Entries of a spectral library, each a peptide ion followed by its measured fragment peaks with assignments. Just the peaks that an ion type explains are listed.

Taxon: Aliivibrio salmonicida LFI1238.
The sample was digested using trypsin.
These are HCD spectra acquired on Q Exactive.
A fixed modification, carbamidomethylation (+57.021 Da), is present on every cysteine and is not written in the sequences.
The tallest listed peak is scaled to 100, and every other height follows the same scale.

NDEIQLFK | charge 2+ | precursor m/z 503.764
84.045 11 Imm-E-H2O
84.081 22 Imm-K-NH3
86.097 100 Imm-L/I
87.056 52 a1
88.040 68 Imm-D
101.071 14 Imm-Q
102.055 17 Imm-E
120.081 29 Imm-F
129.102 35 y1-H2O
130.086 25 y1-NH3
147.113 49 y1
202.082 22 a2
213.050 12 b2-NH3
230.077 33 b2
242.149 16 IQ internal
245.077 6 DE internal
294.181 28 y2
359.119 13 b3
407.264 14 y3
518.296 11 y4-NH3
535.322 12 y4
648.407 13 y5
P(correct): 99%

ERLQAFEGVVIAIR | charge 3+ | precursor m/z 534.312
120.081 100 Imm-F
157.134 11 IA-CO internal
158.092 9 y1-NH3
175.119 54 y1
185.129 9 IA internal
185.165 27 VI-CO internal
191.118 9 b3-H2O^2
213.160 12 VI internal
271.176 10 y2-NH3
288.203 18 y2
359.240 43 y3
472.325 64 y4
527.293 14 b4
570.336 18 a5
571.393 74 y5
598.331 35 b5
670.462 9 y6
727.482 37 y7
745.399 17 b6
856.523 16 y8
874.440 10 b7
931.464 47 b8
1002.539 12 a9
1030.530 15 b9
P(correct): 99%

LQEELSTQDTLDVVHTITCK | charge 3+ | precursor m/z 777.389
171.076 12 ST-H2O internal
189.087 11 ST internal
197.128 9 TL-H2O internal
215.139 11 TL internal
225.123 50 b2-NH3
230.113 14 TQ internal
231.097 11 EE-CO internal
241.082 27 EE-H2O internal
242.150 100 b2
243.134 11 EL internal
244.092 11 QD internal
258.108 17 QE internal
259.092 35 EE internal
307.143 28 y2
345.140 12 TQD internal
354.165 24 b3-NH3
371.192 27 b3
372.176 14 EEL internal
387.151 15 QEE internal
408.191 47 y3
483.206 11 b4-NH3
500.235 17 b4
521.275 18 y4
622.323 34 y5
756.874 12 y13-NH3^2
759.381 56 y6
815.907 14 y14^2
858.449 31 y7
859.430 25 y15^2
915.965 10 y16^2
957.518 22 y8
1072.545 41 y9
1185.628 23 y10
1286.676 20 y11
1401.704 27 y12
P(correct): 99%

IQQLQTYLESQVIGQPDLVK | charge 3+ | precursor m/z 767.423
185.165 21 VI-CO internal
213.087 36 PD internal
213.160 16 VI internal
215.139 22 LE-CO internal
216.098 47 SQ internal
225.123 15 b2-NH3
228.134 17 QV internal
242.150 52 b2
243.134 37 LE internal
246.181 17 y2
315.166 17 SQV internal
326.171 56 PDL internal
341.218 16 QVI internal
353.181 18 b3-NH3
359.265 18 y3
370.208 53 b3
425.240 27 PDLV internal
483.293 16 b4
571.345 100 y5
756.425 94 y7
869.509 92 y8
875.461 23 b7
968.578 35 y9
P(correct): 99%